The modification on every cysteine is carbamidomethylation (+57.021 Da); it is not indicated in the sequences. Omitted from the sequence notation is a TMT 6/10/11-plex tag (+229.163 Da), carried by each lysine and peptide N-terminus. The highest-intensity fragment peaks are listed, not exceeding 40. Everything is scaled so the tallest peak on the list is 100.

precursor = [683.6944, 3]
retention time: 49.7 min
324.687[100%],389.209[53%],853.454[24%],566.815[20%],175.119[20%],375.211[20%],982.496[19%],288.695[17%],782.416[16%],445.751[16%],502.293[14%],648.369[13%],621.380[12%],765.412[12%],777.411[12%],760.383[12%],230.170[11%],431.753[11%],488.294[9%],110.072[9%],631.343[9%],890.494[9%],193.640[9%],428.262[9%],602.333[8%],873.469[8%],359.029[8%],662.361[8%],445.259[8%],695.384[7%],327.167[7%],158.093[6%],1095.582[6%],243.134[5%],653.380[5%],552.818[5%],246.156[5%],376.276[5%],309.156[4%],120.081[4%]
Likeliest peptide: RFDEILEASD[-18.0106]GIM[+15.9949]VAR
Estimated confidence: 90%
Alternative assignments: none
PTMs: dehydration on D10 and oxidation on M13
Chemical formula: C86[13C]4H146N23[15N]O28S
Calculated mass: 2048.0564 Da
Mass error: +2.4 ppm
Intensity explained: 76%
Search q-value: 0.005
From protein: Pyruvate kinase PKM (Pkm, P52480)
Protein's organism: Mus musculus
Neutral mass: 2048.061 Da
What each peak is: immonium F = 120.081, y1-NH3+ = 158.093, y1+ = 175.119, b1++ = 193.640, whole tag = 230.170, internal EI = 243.134, y2+ = 246.156, b3++ = 324.687, b4++ = 389.209, y4-CH4SO+ = 428.262, b5++ = 445.751, b6++ = 502.293, b7++ = 566.815, b8++ = 602.333, b3-NH3+ = 631.343, b3+ = 648.369, y6+ = 662.361, y7-CH4SO+ = 695.384, b4-NH3+ = 760.383, b4+ = 777.411, y8-CH4SO+ = 782.416, y9-CH4SO+ = 853.454, b5-NH3+ = 873.469, b5+ = 890.494, y10-CH4SO+ = 982.496, y11-CH4SO+ = 1095.582

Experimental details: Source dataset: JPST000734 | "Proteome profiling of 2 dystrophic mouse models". organism=Mus musculus. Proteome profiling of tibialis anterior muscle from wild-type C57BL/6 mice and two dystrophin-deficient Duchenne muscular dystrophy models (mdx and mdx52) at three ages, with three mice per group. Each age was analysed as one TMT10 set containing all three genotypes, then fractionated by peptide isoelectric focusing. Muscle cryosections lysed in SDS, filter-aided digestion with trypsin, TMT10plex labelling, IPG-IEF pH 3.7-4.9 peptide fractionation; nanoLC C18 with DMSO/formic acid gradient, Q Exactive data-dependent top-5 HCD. Experimental condition: strain: C57BL/6 background; material: tibialis anterior muscle; health: mixed: healthy and Duchenne muscular dystrophy models; time: 80 weeks of age; multiplexed genotypes: wild type, mdx, mdx52 (3 mice each); fraction: IEF fraction 60. The digestion used trypsin. Which instrument and fragmentation? Q Exactive and HCD.